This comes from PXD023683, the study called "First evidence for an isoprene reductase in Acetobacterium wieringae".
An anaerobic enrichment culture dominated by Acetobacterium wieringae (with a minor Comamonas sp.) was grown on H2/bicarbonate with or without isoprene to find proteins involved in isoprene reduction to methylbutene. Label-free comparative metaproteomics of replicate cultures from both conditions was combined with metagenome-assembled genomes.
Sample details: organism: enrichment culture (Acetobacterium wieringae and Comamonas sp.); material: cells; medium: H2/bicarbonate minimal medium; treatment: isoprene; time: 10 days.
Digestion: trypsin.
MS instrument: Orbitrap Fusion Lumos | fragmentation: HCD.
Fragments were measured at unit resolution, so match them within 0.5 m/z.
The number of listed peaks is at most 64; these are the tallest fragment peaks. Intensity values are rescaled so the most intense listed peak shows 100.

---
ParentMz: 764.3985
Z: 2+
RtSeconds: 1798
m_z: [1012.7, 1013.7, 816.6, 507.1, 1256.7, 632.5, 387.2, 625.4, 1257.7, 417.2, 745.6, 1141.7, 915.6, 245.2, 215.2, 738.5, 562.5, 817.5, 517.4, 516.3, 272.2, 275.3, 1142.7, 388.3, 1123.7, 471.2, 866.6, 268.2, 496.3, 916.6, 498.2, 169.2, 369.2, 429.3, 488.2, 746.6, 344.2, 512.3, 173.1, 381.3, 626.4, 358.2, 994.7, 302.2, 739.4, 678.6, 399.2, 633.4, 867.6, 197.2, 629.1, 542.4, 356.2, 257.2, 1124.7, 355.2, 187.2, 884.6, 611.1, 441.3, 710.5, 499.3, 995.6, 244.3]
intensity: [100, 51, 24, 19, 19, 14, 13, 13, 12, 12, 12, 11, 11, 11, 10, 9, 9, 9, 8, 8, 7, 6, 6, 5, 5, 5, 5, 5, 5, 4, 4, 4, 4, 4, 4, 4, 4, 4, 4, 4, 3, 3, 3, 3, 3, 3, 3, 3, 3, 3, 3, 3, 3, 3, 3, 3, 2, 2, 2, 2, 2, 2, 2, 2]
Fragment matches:
* 275.3 = y(2)
* 517.4 = y(4)
* 632.5 = y(5)
* 745.6 = y(6)
* 816.6 = y(7)
* 915.6 = y(8)
* 1012.7 = y(9)
* 507.1 = y(9)^2+
* 1141.7 = y(10)
* 1256.7 = y(11)
* 629.1 = y(11)^2+
* 678.6 = y(12)^2+
* 173.1 = b(2)
* 272.2 = b(3)
* 387.2 = b(4)
* 516.3 = b(5)
* 994.7 = y(9)-18
* 1123.7 = y(10)-18
* 562.5 = y(10)-18^2+
* 369.2 = b(4)-18
* 498.2 = b(5)-18
* 244.3 = a(3)
* 488.2 = a(5)
* 633.4 = y(5) iso1
* 746.6 = y(6) iso1
* 817.5 = y(7) iso1
* 916.6 = y(8) iso1
* 1013.7 = y(9) iso1
* 1142.7 = y(10) iso1
* 1257.7 = y(11) iso1
Hits:
#1 GDVDEPVAIDEIKK (confidence 0.99)
Modified residues: none
Precursor error: -0.2 ppm
Intensity explained: 72%
Bonds covered: 10 of 13
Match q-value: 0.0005
Residues whose order the peaks leave open: G1-D2, E11-I12